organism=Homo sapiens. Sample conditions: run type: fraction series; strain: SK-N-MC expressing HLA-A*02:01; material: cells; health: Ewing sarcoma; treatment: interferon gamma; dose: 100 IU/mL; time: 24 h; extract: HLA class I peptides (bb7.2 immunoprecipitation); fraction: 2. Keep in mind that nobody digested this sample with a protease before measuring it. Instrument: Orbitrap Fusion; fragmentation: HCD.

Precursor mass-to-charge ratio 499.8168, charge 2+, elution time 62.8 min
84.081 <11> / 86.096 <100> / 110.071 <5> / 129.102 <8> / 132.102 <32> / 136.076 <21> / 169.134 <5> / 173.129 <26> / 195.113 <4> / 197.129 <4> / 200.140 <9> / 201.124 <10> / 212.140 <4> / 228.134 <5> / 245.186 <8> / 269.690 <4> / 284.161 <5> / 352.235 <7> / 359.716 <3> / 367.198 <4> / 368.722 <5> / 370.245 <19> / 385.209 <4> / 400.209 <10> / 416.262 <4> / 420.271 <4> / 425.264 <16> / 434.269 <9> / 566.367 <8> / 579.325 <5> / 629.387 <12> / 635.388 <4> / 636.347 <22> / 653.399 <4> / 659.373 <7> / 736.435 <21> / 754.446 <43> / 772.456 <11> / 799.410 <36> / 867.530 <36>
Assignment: KLQPVSTIL
Match confidence: confident
Backbone bonds with an ion: 5 of 8; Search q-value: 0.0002; Source protein: Probable helicase with zinc finger domain (HELZ, P42694); Organism: Homo sapiens; Measured neutral mass: 997.619 Da
Identified fragments: 132.102 -> y1, 245.186 -> y2, 629.387 -> y6, 370.245 -> b3, 566.367 -> b5, 653.399 -> b6, 754.446 -> b7, 867.530 -> b8, 434.269 -> b8^2, 352.235 -> b3-H2O, 635.388 -> b6-H2O, 736.435 -> b7-H2O, 368.722 -> b7-H2O^2, 425.264 -> b8-H2O^2, 169.134 -> internal PV-CO, 197.129 -> internal PV, 284.161 -> internal PVS, 385.209 -> internal PVST, 84.081 -> immonium K-NH3, 86.096 -> immonium L/I
Probably mixed in: SLYGYLRGA, 2+, precursor 500.27. Ions: 201.124 -> b2, 416.262 -> y4, 579.325 -> y5, 636.347 -> y6, 799.410 -> y7